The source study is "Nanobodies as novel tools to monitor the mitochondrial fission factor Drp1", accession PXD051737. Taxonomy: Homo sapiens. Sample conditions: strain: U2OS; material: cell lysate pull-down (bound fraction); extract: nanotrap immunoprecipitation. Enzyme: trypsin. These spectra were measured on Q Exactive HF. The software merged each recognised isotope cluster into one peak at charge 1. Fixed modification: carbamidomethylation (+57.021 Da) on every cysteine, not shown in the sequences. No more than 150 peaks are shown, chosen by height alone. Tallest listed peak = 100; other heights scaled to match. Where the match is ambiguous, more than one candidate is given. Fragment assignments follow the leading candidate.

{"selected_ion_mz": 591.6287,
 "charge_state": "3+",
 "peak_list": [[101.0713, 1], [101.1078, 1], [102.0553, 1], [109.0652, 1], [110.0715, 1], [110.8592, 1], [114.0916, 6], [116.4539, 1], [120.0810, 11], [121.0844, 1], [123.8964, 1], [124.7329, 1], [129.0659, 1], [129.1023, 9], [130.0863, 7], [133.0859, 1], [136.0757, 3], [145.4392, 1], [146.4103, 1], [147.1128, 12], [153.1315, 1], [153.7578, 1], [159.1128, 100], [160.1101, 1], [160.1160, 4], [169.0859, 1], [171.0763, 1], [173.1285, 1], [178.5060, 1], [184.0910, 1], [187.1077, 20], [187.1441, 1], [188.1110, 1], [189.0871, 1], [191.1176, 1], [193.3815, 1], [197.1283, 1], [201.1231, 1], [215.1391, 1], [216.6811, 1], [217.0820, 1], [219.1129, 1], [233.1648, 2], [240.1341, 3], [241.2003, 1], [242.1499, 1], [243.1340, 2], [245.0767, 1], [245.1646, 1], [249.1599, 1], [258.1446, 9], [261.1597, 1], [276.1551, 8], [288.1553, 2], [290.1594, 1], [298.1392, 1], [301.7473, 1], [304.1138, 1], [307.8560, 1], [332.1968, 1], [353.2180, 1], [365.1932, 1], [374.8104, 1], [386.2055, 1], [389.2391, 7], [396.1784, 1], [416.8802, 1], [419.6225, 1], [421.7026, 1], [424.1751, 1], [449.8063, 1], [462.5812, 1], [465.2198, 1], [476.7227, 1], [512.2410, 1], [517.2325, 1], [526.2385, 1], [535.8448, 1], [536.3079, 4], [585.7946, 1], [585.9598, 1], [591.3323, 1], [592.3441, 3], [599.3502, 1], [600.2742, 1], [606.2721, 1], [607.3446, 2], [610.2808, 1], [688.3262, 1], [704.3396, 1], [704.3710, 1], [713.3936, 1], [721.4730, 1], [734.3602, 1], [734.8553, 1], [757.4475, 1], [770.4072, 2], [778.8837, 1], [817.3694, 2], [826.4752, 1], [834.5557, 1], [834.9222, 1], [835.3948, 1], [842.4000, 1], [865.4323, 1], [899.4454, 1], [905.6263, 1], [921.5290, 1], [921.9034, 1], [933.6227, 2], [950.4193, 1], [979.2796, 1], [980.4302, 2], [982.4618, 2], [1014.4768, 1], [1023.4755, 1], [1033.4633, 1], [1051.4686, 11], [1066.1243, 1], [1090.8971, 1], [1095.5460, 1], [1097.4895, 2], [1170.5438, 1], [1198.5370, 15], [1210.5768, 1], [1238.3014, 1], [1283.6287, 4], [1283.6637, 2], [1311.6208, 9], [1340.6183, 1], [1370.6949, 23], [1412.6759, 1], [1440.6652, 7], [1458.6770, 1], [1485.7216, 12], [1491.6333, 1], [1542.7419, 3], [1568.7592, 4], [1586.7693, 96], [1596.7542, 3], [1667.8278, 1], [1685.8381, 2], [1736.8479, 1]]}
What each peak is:
ion	m/z
y1	147.1128
y2	276.1551
y3	389.2391
y4	536.3079
y5	607.3446
y6	770.4072
y7	899.4454
y8	1014.4768
y9^2	585.7946
y10	1283.6637
y11	1370.6949
y12	1485.7216
y13	1586.7693
y14	1685.8381
b2	187.1077
b3	288.1553
y1-H2O	129.1023
y1-NH3	130.0863
y2-H2O	258.1446
y12-H2O^2	734.3602
y12-NH3^2	734.8553
y13-H2O	1568.7592
y14-H2O	1667.8278
b11-H2O^2	610.2808
a2	159.1128
internal-VT-CO	173.1285
internal-TD-CO	189.0871
internal-AF-CO	191.1176
internal-VT	201.1231
internal-LQ(+0.98)-CO	215.1391
internal-TD	217.0820
internal-AF	219.1129
internal-FL-CO	233.1648
internal-LQ(+0.98)	243.1340
internal-DE	245.0767
internal-FL	261.1597
internal-TDS	304.1138
internal-AFL	332.1968
immonium K	101.1078
immonium E	102.0553
immonium F	120.0810
immonium Y	136.0757
immonium F M+1	121.0844
a2 M+1	160.1160
b2 M+1	188.1110
Plausible peptides:
- SVTDSIRDEYAFLQ(+0.98)K - 0.99
Chemical formula: C78H121N19O28 | Calculated monoisotopic mass: 1771.8628 Da | Precursor mass error: +0.8 ppm | Intensity explained: 75% | Bond coverage: 14 of 14 | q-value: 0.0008 | Species: Homo sapiens | Observed mass: 1771.864 Da | Stretches of unproven order: none